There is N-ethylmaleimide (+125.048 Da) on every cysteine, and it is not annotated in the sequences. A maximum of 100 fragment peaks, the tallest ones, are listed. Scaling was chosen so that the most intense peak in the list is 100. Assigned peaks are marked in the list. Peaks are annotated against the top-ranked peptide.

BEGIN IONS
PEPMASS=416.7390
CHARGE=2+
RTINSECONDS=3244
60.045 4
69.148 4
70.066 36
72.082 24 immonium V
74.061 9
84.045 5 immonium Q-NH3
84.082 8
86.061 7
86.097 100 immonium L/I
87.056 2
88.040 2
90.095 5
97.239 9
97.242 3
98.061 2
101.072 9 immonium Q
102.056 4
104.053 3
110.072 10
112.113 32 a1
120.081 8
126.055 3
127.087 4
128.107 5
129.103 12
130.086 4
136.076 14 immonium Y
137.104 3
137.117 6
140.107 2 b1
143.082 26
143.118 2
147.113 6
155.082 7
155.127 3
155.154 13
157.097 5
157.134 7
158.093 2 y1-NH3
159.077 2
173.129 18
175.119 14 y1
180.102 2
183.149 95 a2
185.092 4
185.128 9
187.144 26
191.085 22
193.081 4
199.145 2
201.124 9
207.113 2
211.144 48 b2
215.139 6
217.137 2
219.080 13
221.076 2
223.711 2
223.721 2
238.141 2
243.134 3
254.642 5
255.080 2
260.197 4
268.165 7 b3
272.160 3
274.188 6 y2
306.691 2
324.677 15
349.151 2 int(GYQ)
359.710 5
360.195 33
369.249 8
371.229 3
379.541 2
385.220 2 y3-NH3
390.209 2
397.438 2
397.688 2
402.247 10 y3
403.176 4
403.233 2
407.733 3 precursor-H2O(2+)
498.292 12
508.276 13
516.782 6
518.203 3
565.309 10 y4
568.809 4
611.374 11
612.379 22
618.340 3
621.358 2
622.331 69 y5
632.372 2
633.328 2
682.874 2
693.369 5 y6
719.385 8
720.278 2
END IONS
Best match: (+26)-LAGYQVR
Match confidence: 80%
Could also be: none of these - 20%
Measured neutral mass: 831.463 Da

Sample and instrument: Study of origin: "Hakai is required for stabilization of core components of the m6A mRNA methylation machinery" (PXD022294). The sample was taken from Drosophila melanogaster. Digest: trypsin. Fragmentation: HCD; instrument: Q Exactive Plus.